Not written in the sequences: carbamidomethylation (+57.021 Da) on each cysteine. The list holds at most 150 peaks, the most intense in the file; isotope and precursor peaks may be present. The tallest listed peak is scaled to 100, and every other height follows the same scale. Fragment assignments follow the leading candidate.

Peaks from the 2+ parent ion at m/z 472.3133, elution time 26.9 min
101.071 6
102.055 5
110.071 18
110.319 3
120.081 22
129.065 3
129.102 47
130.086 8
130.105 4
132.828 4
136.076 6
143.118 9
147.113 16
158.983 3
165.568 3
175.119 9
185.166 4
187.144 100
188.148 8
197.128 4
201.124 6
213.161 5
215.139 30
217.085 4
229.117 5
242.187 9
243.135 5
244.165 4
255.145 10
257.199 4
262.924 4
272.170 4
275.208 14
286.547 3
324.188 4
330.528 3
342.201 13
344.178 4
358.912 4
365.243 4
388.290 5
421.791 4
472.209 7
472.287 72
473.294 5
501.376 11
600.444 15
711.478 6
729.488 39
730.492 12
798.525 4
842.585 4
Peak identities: 102.055: E immonium; 129.102: y1-H2O; 130.086: y1-NH3; 130.105: y1-H2O isotope; 147.113: y1; 185.166: int VL-CO; 187.144: a2; 188.148: a2 isotope; 197.128: b2-H2O; 201.124: int EV-CO; 213.161: int VL; 215.139: b2; 229.117: int EV; 242.187: int LK; 243.135: int LE; 257.199: y2-H2O; 275.208: y2; 342.201: int LEV; 344.178: b3; 365.243: y6^2; 388.290: y3; 421.791: y7^2; 501.376: y4; 600.444: y5; 711.478: y6-H2O; 729.488: y6; 730.492: y6 isotope
Top hit: TLEVLLKK - 99%
Mods: none | Calculated mass: 942.6114 Da | Mass error: +0.7 ppm | Explained intensity: 64% | Bond coverage: 7 of 7 | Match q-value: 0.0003 | Neutral mass: 942.612 Da | Stretches of unproven order: none

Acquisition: Recorded for this sample: organism: Plasmodium falciparum. The proteins underwent trypsin digestion. Fragmentation technique: HCD.